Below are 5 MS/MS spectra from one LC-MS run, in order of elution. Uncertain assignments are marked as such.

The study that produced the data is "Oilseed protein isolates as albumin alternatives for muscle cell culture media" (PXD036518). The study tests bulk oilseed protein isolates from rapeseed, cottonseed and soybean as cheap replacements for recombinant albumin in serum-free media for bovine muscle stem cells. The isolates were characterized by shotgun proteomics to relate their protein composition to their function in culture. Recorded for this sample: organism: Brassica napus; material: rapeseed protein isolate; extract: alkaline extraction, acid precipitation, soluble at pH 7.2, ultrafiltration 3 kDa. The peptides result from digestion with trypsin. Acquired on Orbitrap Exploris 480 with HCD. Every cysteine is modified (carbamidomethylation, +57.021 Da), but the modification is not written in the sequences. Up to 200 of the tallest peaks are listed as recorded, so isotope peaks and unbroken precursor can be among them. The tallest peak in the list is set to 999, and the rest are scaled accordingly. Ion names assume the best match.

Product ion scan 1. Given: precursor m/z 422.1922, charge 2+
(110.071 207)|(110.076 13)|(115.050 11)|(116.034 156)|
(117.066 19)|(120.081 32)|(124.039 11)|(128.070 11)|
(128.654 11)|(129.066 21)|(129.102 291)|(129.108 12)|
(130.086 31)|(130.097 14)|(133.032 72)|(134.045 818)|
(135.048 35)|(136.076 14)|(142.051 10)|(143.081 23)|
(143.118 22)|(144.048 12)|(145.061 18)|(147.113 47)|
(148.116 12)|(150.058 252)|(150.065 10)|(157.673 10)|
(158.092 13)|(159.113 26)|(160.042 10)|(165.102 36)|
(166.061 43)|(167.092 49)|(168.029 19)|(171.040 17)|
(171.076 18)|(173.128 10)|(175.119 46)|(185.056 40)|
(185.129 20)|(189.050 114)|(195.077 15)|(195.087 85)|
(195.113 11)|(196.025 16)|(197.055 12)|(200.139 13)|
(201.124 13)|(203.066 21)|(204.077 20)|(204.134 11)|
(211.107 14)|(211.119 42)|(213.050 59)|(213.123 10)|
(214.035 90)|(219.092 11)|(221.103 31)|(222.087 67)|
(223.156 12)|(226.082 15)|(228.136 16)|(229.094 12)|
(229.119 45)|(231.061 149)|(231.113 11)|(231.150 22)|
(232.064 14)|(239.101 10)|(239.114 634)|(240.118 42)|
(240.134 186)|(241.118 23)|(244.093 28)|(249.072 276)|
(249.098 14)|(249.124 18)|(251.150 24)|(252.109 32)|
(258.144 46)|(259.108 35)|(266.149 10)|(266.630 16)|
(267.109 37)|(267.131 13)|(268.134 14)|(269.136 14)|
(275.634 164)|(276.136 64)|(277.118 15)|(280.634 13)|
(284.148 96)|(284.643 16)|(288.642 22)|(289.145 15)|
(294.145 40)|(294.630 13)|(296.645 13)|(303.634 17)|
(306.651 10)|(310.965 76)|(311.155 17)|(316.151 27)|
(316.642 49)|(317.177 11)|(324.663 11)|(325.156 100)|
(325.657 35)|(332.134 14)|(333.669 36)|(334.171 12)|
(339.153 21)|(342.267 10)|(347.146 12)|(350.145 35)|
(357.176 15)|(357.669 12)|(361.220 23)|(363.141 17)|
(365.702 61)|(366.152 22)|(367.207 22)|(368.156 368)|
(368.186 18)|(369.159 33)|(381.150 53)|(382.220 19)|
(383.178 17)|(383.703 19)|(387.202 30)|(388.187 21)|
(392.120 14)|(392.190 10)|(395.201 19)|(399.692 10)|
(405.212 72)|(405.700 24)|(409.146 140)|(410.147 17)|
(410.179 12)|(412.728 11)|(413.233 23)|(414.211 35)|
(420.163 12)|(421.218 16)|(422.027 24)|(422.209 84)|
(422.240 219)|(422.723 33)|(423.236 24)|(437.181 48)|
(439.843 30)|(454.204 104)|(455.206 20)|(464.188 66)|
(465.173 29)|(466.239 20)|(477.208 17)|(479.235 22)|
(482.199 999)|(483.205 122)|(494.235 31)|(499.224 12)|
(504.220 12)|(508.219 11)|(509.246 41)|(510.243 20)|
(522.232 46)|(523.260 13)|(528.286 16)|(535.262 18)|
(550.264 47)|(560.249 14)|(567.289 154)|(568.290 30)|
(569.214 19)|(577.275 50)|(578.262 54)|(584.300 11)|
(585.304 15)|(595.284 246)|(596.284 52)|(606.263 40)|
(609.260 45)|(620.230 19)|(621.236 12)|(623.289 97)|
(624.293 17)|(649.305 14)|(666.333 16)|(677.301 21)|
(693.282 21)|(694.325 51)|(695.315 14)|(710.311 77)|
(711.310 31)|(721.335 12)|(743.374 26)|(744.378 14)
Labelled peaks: 110.071 = immonium H | 117.066 = a2 | 145.061 = b2 | 150.058 = y1 | 240.134 = b3-H2O | 258.144 = b3 | 303.634 = b6-NH3++ | 339.153 = b7-NH3++ | 367.207 = a4 | 395.201 = b4 | 509.246 = b5 | 569.214 = y5-NH3 | 606.263 = b6-NH3 | 623.289 = b6 | 624.293 = b6 isotope | 666.333 = a7 | 677.301 = b7-NH3 | 694.325 = b7
Proposed sequence: GSIHNNAM - medium, 70%; else something unlisted - very low, 30%

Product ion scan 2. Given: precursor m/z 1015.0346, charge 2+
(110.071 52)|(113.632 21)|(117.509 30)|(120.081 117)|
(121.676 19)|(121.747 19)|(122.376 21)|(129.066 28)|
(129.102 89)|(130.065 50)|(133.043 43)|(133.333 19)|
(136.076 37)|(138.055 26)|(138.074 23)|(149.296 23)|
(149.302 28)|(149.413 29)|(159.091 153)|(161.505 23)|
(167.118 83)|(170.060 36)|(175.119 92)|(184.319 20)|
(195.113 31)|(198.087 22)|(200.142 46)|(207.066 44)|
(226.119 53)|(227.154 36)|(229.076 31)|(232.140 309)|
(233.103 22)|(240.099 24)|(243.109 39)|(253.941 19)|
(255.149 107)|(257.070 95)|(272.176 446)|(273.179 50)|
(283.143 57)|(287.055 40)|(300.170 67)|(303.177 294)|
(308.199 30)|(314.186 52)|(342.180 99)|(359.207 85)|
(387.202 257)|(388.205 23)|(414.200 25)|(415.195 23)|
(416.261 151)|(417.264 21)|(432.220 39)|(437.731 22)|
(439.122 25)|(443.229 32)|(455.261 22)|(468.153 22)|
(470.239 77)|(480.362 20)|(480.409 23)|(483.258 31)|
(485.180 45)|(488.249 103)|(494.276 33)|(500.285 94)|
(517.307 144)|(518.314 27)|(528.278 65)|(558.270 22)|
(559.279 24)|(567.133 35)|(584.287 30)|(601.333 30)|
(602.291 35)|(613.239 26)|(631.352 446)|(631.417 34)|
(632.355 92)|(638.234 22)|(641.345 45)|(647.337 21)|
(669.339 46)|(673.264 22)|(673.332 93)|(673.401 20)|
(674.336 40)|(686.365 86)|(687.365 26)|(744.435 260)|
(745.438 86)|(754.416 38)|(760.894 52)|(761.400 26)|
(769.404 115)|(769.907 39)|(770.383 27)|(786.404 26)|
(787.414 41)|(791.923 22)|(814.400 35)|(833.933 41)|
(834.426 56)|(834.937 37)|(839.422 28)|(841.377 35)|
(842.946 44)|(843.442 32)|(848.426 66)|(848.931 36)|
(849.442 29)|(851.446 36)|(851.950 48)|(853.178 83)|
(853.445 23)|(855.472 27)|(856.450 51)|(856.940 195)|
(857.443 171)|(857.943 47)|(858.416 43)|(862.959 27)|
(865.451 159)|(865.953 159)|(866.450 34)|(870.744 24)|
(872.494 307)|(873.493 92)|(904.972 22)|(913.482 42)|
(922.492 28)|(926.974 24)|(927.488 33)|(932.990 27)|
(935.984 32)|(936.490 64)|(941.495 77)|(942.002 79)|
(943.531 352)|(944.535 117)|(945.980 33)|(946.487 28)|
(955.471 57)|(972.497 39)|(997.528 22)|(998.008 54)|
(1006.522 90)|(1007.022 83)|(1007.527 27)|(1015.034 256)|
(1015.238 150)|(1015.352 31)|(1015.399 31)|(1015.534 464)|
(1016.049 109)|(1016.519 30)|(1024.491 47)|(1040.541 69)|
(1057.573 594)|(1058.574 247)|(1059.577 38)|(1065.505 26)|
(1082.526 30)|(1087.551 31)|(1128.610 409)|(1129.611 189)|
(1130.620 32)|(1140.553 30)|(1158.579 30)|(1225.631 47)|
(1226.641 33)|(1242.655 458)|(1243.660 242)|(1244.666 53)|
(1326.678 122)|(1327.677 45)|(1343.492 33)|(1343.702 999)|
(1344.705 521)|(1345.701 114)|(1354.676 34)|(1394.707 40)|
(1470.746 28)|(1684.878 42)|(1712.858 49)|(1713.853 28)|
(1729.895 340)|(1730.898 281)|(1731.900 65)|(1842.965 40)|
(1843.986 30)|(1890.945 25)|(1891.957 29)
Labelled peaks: none made
Proposed sequence: not identified

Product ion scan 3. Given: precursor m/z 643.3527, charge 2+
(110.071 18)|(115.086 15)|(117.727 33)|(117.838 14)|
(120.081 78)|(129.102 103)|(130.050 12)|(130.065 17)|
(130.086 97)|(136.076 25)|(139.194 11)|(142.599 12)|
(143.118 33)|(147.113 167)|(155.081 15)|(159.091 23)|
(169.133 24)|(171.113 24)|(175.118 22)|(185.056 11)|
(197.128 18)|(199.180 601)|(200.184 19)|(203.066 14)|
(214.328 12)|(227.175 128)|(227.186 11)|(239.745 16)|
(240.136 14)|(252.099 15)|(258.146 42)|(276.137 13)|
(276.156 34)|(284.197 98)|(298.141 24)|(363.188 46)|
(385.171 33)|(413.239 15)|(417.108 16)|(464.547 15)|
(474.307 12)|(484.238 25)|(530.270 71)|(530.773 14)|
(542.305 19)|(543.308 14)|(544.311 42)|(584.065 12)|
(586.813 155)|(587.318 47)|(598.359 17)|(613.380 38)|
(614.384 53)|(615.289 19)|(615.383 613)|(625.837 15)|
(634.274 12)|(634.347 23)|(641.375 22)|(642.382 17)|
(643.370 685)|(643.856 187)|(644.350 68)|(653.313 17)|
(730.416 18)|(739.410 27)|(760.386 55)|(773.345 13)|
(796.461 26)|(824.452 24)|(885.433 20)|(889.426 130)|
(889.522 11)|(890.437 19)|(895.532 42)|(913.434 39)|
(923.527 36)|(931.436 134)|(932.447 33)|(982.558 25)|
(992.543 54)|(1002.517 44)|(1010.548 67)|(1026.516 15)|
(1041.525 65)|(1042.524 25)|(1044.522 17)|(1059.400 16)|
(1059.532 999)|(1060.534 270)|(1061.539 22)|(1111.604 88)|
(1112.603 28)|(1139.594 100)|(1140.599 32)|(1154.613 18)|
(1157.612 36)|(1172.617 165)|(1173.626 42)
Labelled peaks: 129.102 = y1-H2O | 130.086 = y1-NH3 | 136.076 = immonium Y | 143.118 = int IG-CO | 147.113 = y1 | 171.113 = int IG | 199.180 = a2 | 200.184 = a2 isotope | 227.175 = b2 | 258.146 = y2-H2O | 276.156 = y2 | 284.197 = b3 | 363.188 = y3 | 530.270 = y9++ | 530.773 = y9++ isotope | 586.813 = y10++ | 587.318 = y10++ isotope | 634.347 = precursor-H2O++ | 796.461 = a7 | 824.452 = b7 | 889.426 = y7 | 890.437 = y7 isotope | 923.527 = b8 | 982.558 = a9 | 992.543 = b9-H2O | 1002.517 = y8 | 1010.548 = b9 | 1041.525 = y9-H2O | 1042.524 = y9-H2O isotope | 1059.532 = y9 | 1060.534 = y9 isotope | 1061.539 = y9 2nd isotope | 1111.604 = a10 | 1112.603 = a10 isotope | 1139.594 = b10 | 1140.599 = b10 isotope | 1154.613 = y10-H2O | 1172.617 = y10 | 1173.626 = y10 isotope
Proposed sequence: LIGLEYIVSEK + a sodium ion in place of a proton (+21.982 Da) (site open) - fairly high, 90%

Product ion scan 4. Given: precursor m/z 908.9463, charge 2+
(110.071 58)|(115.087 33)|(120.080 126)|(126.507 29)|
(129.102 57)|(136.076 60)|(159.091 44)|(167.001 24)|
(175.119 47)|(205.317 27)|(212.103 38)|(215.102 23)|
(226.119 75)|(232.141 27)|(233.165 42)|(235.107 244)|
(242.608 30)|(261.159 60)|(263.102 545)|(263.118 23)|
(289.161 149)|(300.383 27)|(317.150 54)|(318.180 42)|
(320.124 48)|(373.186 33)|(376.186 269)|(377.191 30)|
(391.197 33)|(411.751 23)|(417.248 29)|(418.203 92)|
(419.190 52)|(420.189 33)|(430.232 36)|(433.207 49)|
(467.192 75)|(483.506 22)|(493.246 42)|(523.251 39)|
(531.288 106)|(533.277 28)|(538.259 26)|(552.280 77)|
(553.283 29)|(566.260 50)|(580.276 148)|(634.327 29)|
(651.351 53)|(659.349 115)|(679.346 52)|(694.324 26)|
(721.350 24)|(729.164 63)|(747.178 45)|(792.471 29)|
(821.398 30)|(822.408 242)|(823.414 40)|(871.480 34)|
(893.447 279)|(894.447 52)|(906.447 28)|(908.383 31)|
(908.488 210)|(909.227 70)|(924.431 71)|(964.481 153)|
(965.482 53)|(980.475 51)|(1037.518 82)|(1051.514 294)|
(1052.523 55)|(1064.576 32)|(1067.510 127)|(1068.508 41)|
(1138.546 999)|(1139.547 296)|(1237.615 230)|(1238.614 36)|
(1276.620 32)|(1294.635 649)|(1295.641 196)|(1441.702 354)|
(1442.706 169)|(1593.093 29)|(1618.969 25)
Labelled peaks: 120.080 = immonium F | 136.076 = immonium Y | 175.119 = y1 | 232.141 = y2 | 233.165 = int FI-CO | 235.107 = a2 | 261.159 = int FI | 263.102 = b2 | 289.161 = y3 | 318.180 = int IFG | 376.186 = b3 | 377.191 = b3 isotope | 417.248 = int IFGV | 418.203 = y4 | 523.251 = b4 | 531.288 = y5 | 552.280 = a5 | 553.283 = a5 isotope | 580.276 = b5 | 651.351 = a6 | 659.349 = y6 | 679.346 = b6 | 721.350 = y14++ | 822.408 = y7 | 823.414 = y7 isotope | 893.447 = y8 | 894.447 = y8 isotope | 980.475 = y9 | 1067.510 = y10 | 1068.508 = y10 isotope | 1138.546 = y11 | 1139.547 = y11 isotope | 1237.615 = y12 | 1238.614 = y12 isotope | 1276.620 = y13-H2O | 1294.635 = y13 | 1295.641 = y13 isotope | 1441.702 = y14 | 1442.706 = y14 isotope
Proposed sequence: DFIFGVASSAYQIEGGR - low, 40%; else DFLFGVASSAYQIEGGR - low, 40%; else DFIFGVSSAAYQIEGGR - very low, 15%

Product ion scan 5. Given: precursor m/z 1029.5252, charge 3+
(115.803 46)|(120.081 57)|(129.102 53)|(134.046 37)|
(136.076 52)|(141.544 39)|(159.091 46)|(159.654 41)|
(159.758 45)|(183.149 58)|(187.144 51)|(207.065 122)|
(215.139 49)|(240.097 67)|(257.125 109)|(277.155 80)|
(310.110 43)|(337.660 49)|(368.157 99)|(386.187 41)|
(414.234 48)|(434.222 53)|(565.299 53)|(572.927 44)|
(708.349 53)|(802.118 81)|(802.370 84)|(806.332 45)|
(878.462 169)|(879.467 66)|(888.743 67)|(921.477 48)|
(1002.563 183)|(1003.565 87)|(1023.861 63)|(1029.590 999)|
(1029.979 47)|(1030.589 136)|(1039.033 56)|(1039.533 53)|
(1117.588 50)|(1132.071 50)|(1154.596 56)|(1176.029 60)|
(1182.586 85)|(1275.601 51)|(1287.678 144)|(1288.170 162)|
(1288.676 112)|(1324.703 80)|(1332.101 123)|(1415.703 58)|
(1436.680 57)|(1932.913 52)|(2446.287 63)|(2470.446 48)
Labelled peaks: 120.081 = immonium F | 129.102 = y1-H2O | 159.091 = immonium W | 240.097 = b2-NH3 | 257.125 = b2 | 277.155 = y2-NH3 | 368.157 = b3-NH3 | 565.299 = y5 | 1002.563 = y9 | 1003.565 = y9 isotope | 1023.861 = precursor-NH3+++ | 1039.033 = y20++ | 1039.533 = y20++ isotope | 1117.588 = y10 | 1132.071 = y21++ | 1182.586 = y22++ | 1287.678 = y12 | 1288.676 = y12 isotope
Proposed sequence: QQQQPLTWPSGKN(deam)AFSGIDPNIIAEAFK - medium, 80%; else something unlisted - very low, 20%